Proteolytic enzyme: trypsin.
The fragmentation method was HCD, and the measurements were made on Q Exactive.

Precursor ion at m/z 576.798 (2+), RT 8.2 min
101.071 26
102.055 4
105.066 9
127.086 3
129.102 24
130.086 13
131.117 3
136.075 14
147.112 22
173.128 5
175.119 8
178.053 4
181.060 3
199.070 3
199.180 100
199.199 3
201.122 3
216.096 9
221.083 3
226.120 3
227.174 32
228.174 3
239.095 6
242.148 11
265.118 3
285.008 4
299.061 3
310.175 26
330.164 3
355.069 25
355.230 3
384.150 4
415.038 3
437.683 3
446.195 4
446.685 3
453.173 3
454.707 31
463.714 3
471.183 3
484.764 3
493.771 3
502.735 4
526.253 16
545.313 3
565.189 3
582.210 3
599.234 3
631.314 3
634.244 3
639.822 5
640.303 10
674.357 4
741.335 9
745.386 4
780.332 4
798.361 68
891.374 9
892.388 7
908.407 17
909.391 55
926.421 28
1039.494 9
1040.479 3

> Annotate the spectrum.
imm. Q 101.071, imm. E 102.055, y1-18 129.102, y1-17 130.086, imm. Y 136.075, y1 147.112, a2 199.180, TN internal 216.096, b2 227.174, LQ internal 242.148, y2 310.175, b3 355.230, y8-18^2+ 454.707, y8^2+ 463.714, y4 526.253, y5 640.303, y6 741.335, y7 798.361, y8-18 908.407, y8-17 909.391, y8 926.421, y9 1039.494

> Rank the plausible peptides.
ILQGTNSEYK 99%

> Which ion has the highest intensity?
m/z 199.180 = a2; the first 2 residues (IL), charge 1+, minus CO.

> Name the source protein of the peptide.
Inosine-5'-monophosphate dehydrogenase (impdh, Q54QQ0, Dictyostelium discoideum), residues 7 to 16.